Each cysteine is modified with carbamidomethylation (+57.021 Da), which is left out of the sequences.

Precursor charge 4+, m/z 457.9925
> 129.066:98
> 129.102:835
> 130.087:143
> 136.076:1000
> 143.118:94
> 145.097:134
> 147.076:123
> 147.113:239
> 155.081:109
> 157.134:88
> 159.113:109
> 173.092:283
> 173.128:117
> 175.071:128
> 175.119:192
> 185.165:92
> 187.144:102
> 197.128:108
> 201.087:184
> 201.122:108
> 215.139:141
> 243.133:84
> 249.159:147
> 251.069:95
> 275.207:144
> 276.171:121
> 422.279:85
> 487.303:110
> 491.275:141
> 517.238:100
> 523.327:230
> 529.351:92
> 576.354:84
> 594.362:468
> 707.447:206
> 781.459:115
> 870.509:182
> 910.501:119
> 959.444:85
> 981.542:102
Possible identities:
- MKQELEAEYLATFKK	99%
Precursor error: -1.7 ppm
Bond coverage: 8 of 14
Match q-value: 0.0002
Observed mass: 1827.941 Da
Labelled peaks:
129.102  y1-18
130.087  y1-17
136.076  Y immonium
145.097  int. AT-28
147.113  y1
155.081  int. AT-18
173.092  int. AT
201.087  int. EA
215.139  int. EL-28
243.133  int. EL
275.207  y2
276.171  int. FK
422.279  y3
491.275  y8-18^2+
517.238  b4
523.327  y4
576.354  y5-18
594.362  y5
707.447  y6
870.509  y7
959.444  b8
981.542  y8-18

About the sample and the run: Species: Pocillopora acuta. Experimental condition: material: whole larvae (pool of 10); time: planula larva. The digesting enzyme was trypsin. Measured on Q Exactive HF (HCD).